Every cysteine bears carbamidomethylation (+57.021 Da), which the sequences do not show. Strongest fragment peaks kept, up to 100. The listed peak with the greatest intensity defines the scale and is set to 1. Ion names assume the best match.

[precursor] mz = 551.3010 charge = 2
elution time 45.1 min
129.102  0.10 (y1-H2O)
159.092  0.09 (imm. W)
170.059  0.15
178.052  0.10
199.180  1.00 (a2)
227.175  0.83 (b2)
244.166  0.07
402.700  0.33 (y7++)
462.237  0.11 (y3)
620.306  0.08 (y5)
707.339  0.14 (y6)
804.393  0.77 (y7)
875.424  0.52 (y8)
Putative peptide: LLAPSSAWEK [99%]
Modifications: none | Elemental formula: C51H80N12O15 | Monoisotopic mass: 1100.5866 Da | Mass error: +0.8 ppm | Explained intensity: 93%

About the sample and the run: The proteins underwent trypsin digestion. The measurements were made on Q Exactive Plus.